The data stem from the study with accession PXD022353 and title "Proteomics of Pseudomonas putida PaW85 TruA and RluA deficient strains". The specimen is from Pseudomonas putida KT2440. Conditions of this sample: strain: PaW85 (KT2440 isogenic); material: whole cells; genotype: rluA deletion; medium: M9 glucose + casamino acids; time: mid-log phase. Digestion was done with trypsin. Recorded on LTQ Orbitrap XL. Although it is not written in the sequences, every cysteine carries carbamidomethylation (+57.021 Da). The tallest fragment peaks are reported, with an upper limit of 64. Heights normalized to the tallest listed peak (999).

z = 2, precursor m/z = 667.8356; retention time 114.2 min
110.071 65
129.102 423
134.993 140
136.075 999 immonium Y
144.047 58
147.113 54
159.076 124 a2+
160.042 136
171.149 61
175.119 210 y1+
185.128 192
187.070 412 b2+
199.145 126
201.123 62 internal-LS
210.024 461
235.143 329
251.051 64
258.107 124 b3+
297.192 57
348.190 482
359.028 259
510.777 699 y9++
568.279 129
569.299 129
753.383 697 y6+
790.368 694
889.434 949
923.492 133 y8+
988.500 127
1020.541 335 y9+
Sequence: DAAGPGLSTYNLR 0.99
Mods: none
Molecular formula: C57H91N17O20
Calculated monoisotopic mass: 1333.6626 Da
Source protein: Sulfite reductase, flavoprotein component (PP_0860, Q88PJ0)
Observed mass: 1333.657 Da
Order not shown by the fragments: D1-A2, G6-L7, S8-L12